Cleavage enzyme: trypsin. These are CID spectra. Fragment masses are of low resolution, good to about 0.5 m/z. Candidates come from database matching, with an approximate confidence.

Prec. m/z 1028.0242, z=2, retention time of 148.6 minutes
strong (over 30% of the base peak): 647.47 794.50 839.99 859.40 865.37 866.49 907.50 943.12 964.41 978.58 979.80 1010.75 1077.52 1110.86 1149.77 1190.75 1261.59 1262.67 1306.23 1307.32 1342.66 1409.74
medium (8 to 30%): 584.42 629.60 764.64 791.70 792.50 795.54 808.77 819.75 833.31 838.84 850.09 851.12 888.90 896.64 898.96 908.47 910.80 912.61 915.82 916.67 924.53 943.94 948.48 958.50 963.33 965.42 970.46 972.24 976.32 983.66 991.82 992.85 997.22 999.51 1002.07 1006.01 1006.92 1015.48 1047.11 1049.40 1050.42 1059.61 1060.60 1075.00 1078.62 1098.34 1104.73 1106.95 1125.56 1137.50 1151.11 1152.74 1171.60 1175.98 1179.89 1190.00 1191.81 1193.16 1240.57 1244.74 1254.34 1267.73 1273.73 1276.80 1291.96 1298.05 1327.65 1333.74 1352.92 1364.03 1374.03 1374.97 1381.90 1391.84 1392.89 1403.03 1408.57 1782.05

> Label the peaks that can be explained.
647.47 is y6+ | 794.50 is y7+ | 795.54 is y7+ iso1 | 859.40 is y16++ | 865.37 is y8+ | 866.49 is y8+ iso1 | 907.50 is b8+ | 908.47 is b8+ iso1 | 964.41 is b9+ | 965.42 is b9+ iso1 | 978.58 is y9+ | 1059.61 is b10-H2O+ | 1060.60 is b10-NH3+ | 1077.52 is b10+ | 1078.62 is b10+ iso1 | 1190.75 is b11+ | 1191.81 is b11+ iso1 | 1244.74 is b12-NH3+ | 1261.59 is b12+ | 1391.84 is y13+ | 1408.57 is b13+

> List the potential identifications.
1. [Gln->pyro-Glu]-QINPLDNEGLLAFGSDLQK 99%

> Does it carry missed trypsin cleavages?
Missed cleavages: none.

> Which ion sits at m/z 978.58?
mz=978.58; ion=y9+; description=the last 9 residues (LAFGSDLQK), charge 1+

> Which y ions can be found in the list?
y6, y7, y8, y9, y13 and y16.